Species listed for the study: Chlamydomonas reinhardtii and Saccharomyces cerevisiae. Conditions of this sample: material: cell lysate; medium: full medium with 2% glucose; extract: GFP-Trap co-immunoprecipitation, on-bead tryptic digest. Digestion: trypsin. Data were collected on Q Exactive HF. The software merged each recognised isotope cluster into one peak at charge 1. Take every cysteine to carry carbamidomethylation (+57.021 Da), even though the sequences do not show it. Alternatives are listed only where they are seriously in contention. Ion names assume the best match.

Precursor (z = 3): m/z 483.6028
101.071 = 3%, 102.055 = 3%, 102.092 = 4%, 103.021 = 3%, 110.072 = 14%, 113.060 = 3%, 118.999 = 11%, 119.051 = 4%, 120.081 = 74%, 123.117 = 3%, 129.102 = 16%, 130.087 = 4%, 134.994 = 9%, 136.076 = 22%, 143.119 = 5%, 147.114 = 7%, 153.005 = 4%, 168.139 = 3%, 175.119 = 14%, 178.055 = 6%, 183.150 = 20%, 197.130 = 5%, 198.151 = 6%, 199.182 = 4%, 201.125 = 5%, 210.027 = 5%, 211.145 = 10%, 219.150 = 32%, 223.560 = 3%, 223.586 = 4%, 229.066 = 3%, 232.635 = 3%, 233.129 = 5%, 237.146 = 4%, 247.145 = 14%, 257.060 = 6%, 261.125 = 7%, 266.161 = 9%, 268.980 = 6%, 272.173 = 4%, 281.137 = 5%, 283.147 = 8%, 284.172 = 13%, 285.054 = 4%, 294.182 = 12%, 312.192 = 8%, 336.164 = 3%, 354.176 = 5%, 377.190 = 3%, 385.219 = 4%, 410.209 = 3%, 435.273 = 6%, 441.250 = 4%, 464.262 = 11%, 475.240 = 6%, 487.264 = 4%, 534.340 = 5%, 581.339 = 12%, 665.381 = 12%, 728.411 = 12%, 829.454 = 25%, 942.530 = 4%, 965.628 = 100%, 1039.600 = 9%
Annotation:
- 147.114: y1
- 284.172: y2
- 385.219: y3
- 581.339: y5
- 728.411: y6
- 829.454: y7
- 942.530: y8
- 1039.600: y9
- 247.145: b2
- 410.209: b3
- 129.102: y1-H2O
- 130.087: y1-NH3
- 266.161: y2-H2O
- 464.262: y4-H2O
- 232.635: y4-H2O^2
- 233.129: y4-NH3^2
- 219.150: a2
- 183.150: int PL-CO
- 197.130: int VP
- 211.145: int PL
- 261.125: int YP
- 294.182: int PLT-H2O
- 312.192: int PLT
- 110.072: immonium H
- 120.081: immonium F
- 136.076: immonium Y
Interpretation: VFYPLTFVPTHK
Confidence: 0.99
Runners-up: none found
Mods: none
Calculated monoisotopic mass: 1447.7864 Da
Bonds covered: 9 of 11
Organism: Saccharomyces cerevisiae
Order taken from the database: V1-F2, V8-P9